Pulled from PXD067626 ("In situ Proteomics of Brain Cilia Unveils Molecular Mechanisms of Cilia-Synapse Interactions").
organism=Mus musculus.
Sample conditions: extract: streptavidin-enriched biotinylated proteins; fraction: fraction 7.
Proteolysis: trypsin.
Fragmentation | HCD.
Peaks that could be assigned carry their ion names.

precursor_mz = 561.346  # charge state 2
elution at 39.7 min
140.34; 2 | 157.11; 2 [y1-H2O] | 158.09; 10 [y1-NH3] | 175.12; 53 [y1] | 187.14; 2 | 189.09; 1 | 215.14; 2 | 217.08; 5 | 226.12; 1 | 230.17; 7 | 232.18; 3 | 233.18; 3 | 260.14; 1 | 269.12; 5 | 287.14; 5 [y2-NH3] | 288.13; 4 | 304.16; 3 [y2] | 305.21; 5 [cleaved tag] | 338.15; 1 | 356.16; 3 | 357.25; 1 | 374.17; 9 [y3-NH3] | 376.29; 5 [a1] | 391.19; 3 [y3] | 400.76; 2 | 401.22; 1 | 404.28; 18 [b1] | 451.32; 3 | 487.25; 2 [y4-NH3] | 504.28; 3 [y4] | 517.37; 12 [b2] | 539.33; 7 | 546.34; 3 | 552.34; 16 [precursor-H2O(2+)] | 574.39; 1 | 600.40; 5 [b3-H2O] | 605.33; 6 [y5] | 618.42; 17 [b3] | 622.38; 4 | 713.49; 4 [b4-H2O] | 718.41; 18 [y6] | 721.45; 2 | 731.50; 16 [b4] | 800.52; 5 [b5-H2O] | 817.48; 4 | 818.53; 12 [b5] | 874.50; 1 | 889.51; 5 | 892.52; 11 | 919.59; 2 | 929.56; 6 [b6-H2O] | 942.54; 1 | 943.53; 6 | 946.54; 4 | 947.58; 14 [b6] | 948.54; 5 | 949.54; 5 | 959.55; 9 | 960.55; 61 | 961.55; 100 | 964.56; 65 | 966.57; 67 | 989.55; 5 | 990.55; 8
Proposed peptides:
1) (tmtpro)-VLTLSER [0.99]
Monoisotopic mass: 1120.6777 Da
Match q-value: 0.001
Observed mass: 1120.677 Da